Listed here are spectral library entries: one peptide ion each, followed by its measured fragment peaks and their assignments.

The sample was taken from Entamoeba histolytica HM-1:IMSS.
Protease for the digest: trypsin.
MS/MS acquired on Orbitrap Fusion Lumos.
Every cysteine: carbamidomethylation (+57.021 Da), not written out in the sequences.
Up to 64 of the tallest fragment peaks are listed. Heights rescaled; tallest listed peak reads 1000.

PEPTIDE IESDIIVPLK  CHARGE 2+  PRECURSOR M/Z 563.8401
120.08, 107
129.10, 93 (y1-H2O)
130.09, 62 (y1-NH3)
133.04, 16
136.08, 38
147.11, 204 (y1)
157.13, 27
175.12, 15
183.15, 69 (int PL-CO)
187.14, 18
197.13, 48 (int VP)
199.18, 22 (int II-CO)
201.12, 29 (int DI-CO)
203.07, 21 (int SD)
211.14, 87 (int PL)
213.16, 15 (int IV)
215.14, 771 (a2)
217.08, 19 (int ES)
219.15, 19
227.18, 21 (int II)
229.12, 21 (int DI)
231.10, 16
231.11, 17
243.13, 437 (b2)
244.21, 113
249.12, 16
260.20, 65 (y2)
288.15, 17
294.18, 22
300.20, 72
310.21, 16 (int IVP)
314.10, 25 (int ESD-H2O)
316.15, 188 (int SDI)
330.17, 23 (b3)
332.11, 37 (int ESD)
339.24, 46 (y3-H2O)
342.20, 39 (int DII)
357.25, 1000 (y3)
399.19, 29
401.24, 34
415.22, 32
417.20, 20 (a4)
427.18, 66 (b4-H2O)
429.23, 184 (int SDII)
445.19, 128 (b4)
456.32, 185 (y4)
500.31, 20
512.27, 18
528.30, 54
530.28, 38 (a5)
537.23, 13
538.78, 40
540.27, 40 (b5-H2O)
544.26, 26
558.28, 99 (b5)
569.40, 108 (y5)
595.32, 30
639.34, 19
657.35, 43
682.48, 85 (y6)
797.51, 68 (y7)
884.54, 483 (y8)
995.58, 56 (y9-H2O)
1013.59, 207 (y9)
Posterior probability: 99%

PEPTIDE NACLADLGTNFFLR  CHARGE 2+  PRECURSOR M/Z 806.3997
155.12, 29
158.09, 271 (a2)
159.09, 26
161.04, 30
173.13, 31
175.12, 213 (y1)
183.11, 32
183.15, 33
185.16, 39
186.09, 224 (b2)
186.12, 35
187.14, 30
201.12, 63
203.11, 48
215.14, 39
220.07, 36
228.13, 44
232.07, 74 (int AC)
233.16, 26
237.10, 66
238.08, 38
244.21, 327
246.13, 307 (int CL-CO)
249.16, 32
254.15, 49
255.11, 383
274.12, 158 (int CL)
287.08, 29
288.20, 70 (y2)
300.16, 30 (int LAD)
300.20, 148
327.15, 28
328.11, 28 (b3-H2O)
329.09, 108 (b3-NH3)
345.16, 122 (int ACL)
346.12, 701 (b3)
351.17, 31
355.14, 27
368.19, 160
435.27, 67 (y3)
442.17, 33 (b4-NH3)
459.20, 75 (b4)
460.19, 114 (int CLAD)
513.21, 28 (b5-NH3)
530.24, 34 (b5)
541.21, 26
582.34, 64 (y4)
645.26, 37 (b6)
696.38, 82 (y5)
797.43, 150 (y6)
836.44, 26 (y7-H2O)
837.43, 43 (y7-NH3)
854.45, 822 (y7)
950.52, 28
967.53, 618 (y8)
1064.56, 38 (y9-H2O)
1065.54, 51 (y9-NH3)
1082.56, 675 (y9)
1135.59, 51 (y10-H2O)
1136.58, 53 (y10-NH3)
1153.60, 1000 (y10)
1163.58, 47
1266.68, 451 (y11)
1426.71, 151 (y12)
Posterior probability: 99%

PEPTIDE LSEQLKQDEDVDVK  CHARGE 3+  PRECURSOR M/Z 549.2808
155.12, 74
159.11, 218
173.13, 458 (a2)
175.12, 116
183.11, 106 (b2-H2O)
185.16, 70
187.11, 122
189.09, 108 (int SE-CO)
199.07, 55 (int SE-H2O)
200.14, 70
201.12, 324 (b2)
214.15, 64 (int QL-CO)
217.08, 218 (int SE)
221.09, 65
228.17, 83 (y2-H2O)
239.10, 100
242.15, 65 (int QL)
242.19, 120 (int LK)
244.21, 219
246.18, 1000 (y2)
258.11, 119 (int EQ)
272.17, 71
300.20, 112
327.13, 52 (int SEQ-H2O)
330.13, 50 (int DVD)
345.14, 296 (int SEQ)
361.21, 161 (y3)
458.22, 165 (b4)
460.28, 159 (y4)
485.33, 85
485.71, 59
527.24, 63
538.27, 108 (y9^2)
541.23, 84
575.30, 143 (y5)
594.81, 57 (y10^2)
595.31, 62 (y10^2 13C)
616.26, 51
649.83, 69 (y11-H2O^2)
650.33, 180 (y11-NH3^2)
658.84, 81 (y11^2)
702.26, 60
704.35, 122 (y6)
714.37, 106
714.85, 91 (y12-NH3^2)
723.36, 152 (y12^2)
758.36, 95 (y13-NH3^2)
766.88, 659 (y13^2)
782.37, 56
819.37, 238 (y7)
829.40, 78
830.35, 117
911.41, 147
929.43, 120 (y8-H2O)
930.40, 174 (y8-NH3)
943.44, 77
947.43, 277 (y8)
1054.47, 100
1073.47, 109
1075.53, 246 (y9)
1182.53, 53
1188.61, 134 (y10)
1200.54, 59
1287.57, 131
Posterior probability: 99%

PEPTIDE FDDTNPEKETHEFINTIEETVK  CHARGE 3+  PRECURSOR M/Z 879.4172
201.12, 135 (int TV)
216.10, 183 (int TN)
217.08, 194 (int DT)
217.10, 259
227.10, 172 (int PE)
235.11, 420 (a2)
239.11, 117 (int TH)
244.21, 1000
246.18, 354 (y2)
263.10, 561 (b2)
300.20, 464
315.10, 129
347.23, 289 (y3)
355.20, 151 (int PEK)
378.13, 449 (b3)
461.17, 214 (b4-H2O)
476.27, 272 (y4)
479.18, 236 (b4)
575.21, 157 (b5-H2O)
593.22, 233 (b5)
605.32, 314 (y5)
643.78, 192
648.78, 145 (b11-H2O^2)
657.78, 272 (b11^2)
708.31, 199
713.80, 122 (b12-NH3^2)
718.40, 265 (y6)
722.30, 606 (b12^2)
781.84, 171
782.34, 195
795.84, 379 (b13^2)
816.38, 257
819.45, 252 (y7)
851.39, 234
857.47, 122
873.74, 168 (prec-NH3^3)
892.49, 170
909.97, 127
916.47, 131 (y8-NH3)
933.49, 811 (y8)
950.92, 158 (b16-H2O^2)
951.42, 205 (b16-NH3^2)
959.93, 203 (b16^2)
976.53, 130
998.45, 141
1013.51, 132 (y17-H2O^2)
1014.01, 211 (y17-H2O^2 13C)
1022.52, 913 (y17^2)
1027.59, 117
1046.57, 588 (y9)
1071.53, 136
1076.44, 132
1079.54, 215 (y18^2)
1081.49, 119
1130.56, 158
1134.59, 275
1177.49, 209 (b10)
1187.56, 266
1193.64, 639 (y10)
1245.59, 153
1277.50, 117
1322.68, 422 (y11)
1459.74, 138 (y12)
1460.74, 139 (y12 13C)
Posterior probability: 99%